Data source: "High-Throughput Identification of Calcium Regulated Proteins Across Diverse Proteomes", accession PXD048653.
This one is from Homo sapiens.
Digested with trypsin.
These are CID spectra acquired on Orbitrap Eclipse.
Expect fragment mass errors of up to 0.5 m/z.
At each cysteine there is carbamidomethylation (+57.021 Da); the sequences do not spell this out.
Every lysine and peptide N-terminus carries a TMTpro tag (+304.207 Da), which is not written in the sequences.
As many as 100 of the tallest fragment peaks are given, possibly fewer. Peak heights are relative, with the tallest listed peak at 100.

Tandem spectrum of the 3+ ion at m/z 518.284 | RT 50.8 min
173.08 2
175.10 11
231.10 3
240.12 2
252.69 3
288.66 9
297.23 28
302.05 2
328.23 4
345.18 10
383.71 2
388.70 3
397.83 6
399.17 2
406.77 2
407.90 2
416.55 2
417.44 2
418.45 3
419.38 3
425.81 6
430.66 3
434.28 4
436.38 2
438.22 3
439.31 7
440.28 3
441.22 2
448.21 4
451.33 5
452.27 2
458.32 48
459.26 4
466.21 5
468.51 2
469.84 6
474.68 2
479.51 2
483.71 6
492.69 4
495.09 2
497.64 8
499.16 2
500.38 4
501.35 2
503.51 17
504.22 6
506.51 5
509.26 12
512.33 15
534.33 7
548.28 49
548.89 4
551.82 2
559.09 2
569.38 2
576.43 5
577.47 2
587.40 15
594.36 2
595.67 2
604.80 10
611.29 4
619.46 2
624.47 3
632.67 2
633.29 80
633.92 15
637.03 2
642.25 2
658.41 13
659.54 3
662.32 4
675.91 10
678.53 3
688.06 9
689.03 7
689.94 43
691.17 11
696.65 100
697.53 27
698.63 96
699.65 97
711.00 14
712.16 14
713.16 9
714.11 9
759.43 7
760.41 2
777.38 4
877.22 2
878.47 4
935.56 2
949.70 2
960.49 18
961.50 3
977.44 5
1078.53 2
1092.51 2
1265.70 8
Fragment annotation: y1 at 175.10, y3 at 345.18, y4 at 458.32, y5 at 587.40, y6 at 658.41, y7 at 759.43, y8 at 977.44, y9 at 1092.51, b2 at 576.43, b2++ at 288.66, b4++ at 448.21, b7++ at 604.80, b8 at 1265.70, b8++ at 633.29, b9++ at 689.94, y3-NH3 at 328.23, y8-NH3 at 960.49, b3-NH3 at 777.38, b4-NH3 at 878.47, b6-NH3 at 1078.53, b6++ or a2 at 548.28, parent-H2O+++ at 512.33, y4 isotope at 459.26, b2 isotope at 577.47, y6 isotope at 659.54, y7 isotope at 760.41, y8-NH3 isotope at 961.50
Top hit: RDW(+31.99)TAELGIR
Conf.: probable, 90%
Modifications: dioxidation on W3
Theoretical neutral mass: 1551.8330 Da
Explained intensity: 37%
Taxon: Homo sapiens
Residues whose order the peaks leave open: none